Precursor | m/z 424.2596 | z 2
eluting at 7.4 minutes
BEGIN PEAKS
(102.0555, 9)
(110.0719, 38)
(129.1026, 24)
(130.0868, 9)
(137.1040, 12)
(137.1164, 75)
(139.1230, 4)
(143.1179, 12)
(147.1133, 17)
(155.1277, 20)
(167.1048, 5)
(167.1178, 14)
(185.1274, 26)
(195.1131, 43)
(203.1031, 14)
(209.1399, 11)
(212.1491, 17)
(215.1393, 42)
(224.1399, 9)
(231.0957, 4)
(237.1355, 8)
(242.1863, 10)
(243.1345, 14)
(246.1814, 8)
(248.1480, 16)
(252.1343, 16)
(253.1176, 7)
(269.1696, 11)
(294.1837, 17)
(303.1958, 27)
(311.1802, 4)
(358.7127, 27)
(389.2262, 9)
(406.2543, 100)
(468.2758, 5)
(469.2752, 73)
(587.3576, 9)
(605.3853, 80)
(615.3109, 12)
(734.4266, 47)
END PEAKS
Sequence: IEK[Label:13C(6)15N(2)]GQVR[Label:13C(6)15N(4)]
Posterior probability: 0.98
Modified residues: a heavy SILAC label on K3 and a heavy SILAC label on R7 | Formula: C23[13C]12H64N6[15N]6O11 | Theoretical neutral mass: 846.5042 Da | Precursor error: +0.5 ppm | Matched intensity: 40% | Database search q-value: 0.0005 | Order not shown by the fragments: G4-V6
Ion assignments: y5 = 605.39 | y4 = 469.28 | y6 = 734.43 | a2 = 215.14 | y6-H2O^2 = 358.71 | y5^2 = 303.20 | y1 = 185.13 | y1-H2O = 167.12 | b2 = 243.13 | imm E = 102.06

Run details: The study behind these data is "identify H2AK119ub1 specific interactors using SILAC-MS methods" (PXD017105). The sample is from Homo sapiens. Sample details: strain: HEK293T; material: nuclear extract pull-down; extract: mononucleosome pull-down, in-gel digest; bait: H2AK119ub1 mononucleosome and unmodified H2A mononucleosome mixed. The digest was prepared with trypsin. Fragment spectra were generated by HCD and measured on Q Exactive.